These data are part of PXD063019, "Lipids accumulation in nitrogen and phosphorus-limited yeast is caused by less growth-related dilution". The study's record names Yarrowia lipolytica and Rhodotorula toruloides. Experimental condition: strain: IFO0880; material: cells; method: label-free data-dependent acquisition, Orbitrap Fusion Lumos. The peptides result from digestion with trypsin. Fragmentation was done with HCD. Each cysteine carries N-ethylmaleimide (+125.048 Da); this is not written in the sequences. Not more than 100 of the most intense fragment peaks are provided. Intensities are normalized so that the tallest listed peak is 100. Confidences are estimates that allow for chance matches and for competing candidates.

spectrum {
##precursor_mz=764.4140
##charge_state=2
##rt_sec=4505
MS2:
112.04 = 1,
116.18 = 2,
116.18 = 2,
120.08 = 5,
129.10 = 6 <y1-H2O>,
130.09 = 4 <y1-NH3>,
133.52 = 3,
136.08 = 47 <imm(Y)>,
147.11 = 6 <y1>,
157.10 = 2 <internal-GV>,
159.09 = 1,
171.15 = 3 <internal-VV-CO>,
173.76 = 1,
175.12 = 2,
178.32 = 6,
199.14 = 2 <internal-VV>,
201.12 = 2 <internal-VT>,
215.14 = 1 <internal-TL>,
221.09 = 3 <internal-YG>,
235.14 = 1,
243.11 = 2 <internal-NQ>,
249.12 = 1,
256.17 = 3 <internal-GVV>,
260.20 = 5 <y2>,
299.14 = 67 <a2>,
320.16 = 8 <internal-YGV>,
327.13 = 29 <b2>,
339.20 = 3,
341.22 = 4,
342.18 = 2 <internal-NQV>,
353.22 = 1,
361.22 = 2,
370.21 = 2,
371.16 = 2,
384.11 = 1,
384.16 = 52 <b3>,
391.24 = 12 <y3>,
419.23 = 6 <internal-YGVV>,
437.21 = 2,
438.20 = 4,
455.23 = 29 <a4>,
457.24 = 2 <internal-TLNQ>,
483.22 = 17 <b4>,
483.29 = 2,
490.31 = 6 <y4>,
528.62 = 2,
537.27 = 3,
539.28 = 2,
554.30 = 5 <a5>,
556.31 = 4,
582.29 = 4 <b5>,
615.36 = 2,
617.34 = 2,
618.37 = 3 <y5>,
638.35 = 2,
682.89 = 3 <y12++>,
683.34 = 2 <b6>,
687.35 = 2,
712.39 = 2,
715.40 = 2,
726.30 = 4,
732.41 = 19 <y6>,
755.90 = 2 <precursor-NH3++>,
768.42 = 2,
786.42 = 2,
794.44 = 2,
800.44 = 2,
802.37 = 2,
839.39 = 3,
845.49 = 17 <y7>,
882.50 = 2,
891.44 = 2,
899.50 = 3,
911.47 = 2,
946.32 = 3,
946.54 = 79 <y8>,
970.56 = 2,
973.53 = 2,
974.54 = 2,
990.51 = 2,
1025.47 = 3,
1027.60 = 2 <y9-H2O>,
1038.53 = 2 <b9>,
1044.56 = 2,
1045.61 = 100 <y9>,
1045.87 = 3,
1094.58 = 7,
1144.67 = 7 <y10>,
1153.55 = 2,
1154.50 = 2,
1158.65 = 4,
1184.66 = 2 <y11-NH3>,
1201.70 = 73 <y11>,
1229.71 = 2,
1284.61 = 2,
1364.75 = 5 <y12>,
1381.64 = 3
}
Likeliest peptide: YYGVVTLNQVMLK - very strong
Mods: none
Formula: C71H114N16O19S
Matched intensity: 83%
Backbone bonds with an ion: 12 of 12
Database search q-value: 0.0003
Neutral mass: 1526.813 Da
Order not shown by the fragments: none
Probably co-isolated: AVQALAQELEIVSR (2+), giving 175.12 = y1, 361.22 = y3, 370.21 = b4, 483.29 = b5, 973.53 = y8, 1044.56 = y9